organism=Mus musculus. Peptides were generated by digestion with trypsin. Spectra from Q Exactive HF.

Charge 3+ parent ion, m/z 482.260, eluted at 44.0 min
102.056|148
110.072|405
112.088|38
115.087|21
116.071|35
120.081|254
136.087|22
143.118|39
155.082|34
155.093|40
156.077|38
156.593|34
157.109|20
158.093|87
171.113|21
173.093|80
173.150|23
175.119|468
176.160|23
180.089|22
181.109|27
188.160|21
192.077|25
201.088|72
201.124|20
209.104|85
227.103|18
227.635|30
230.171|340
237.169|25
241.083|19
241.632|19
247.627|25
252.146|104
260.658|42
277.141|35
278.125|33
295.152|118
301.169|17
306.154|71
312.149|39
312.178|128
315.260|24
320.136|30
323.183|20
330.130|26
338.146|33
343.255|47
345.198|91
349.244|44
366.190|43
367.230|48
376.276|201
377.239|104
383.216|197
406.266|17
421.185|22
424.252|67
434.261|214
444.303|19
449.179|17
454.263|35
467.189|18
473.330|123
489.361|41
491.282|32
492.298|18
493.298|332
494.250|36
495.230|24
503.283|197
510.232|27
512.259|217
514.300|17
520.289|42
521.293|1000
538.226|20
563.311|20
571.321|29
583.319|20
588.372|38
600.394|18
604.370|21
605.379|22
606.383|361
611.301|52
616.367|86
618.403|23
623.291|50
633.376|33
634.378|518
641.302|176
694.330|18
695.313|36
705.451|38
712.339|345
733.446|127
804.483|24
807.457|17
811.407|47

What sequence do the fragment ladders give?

The precursor's neutral mass is 1443.758 Da, given m/z 482.260 and charge 3+.

Starting from water plus a proton (19.018), the y series reads from the C-terminus:
y1 175.119: +156.101 = R
y2 312.178: +137.059 = H
y3 383.216: +71.038 = A
y4 512.259: +129.043 = E
y5 641.302: +129.043 = E
y6 712.339: +71.037 = A
y7 811.407: +99.068 = V
From: last y ion; to: whole peptide (MH+); difference: 633.36 = residues left unassigned

In the b series, reading runs from the N-terminus and begins at a proton (1.007):
b1 377.239: +376.232 = F with the terminal +229.16
b2 434.261: +57.022 = G
b3 521.293: +87.032 = S
b4 634.378: +113.085 = L/I
b5 733.446: +99.068 = V
b6 804.483: +71.037 = A

Peptide match [TMT6plex]-FGSLVAEEAHR; calc. mass 1443.767 Da. Caveat: nothing in these steps tells L from I.

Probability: 90%
Peak assignments: E immonium 102.056, H immonium 110.072, R-NH3 immonium 112.088, F immonium 120.081, internal VA-CO 143.118, y2++ 156.593, y1-H2O 157.109, y1-NH3 158.093, internal VA 171.113, internal AE-CO 173.093, y1 175.119, internal AH-CO 181.109, internal AE 201.088, internal SL 201.124, internal AH 209.104, whole tag 230.171, y4-H2O++ 247.627, y2-NH3 295.152, y5-H2O++ 312.149, y2 312.178, internal EAH-H2O 320.136, internal AEE 330.130, internal EAH 338.146, a1 349.244, y3-NH3 366.190, b1 377.239, y3 383.216, a2 406.266, b2 434.261, internal EEAH 467.189, a3 493.298, y4-H2O 494.250, y4-NH3 495.230, b3-H2O 503.283, y4 512.259, b3 521.293, a4 606.383, b4-H2O 616.367, y5-H2O 623.291, b4 634.378, y5 641.302, y6-H2O 694.330, y6-NH3 695.313, a5 705.451, y6 712.339, b5 733.446, b6 804.483, y7 811.407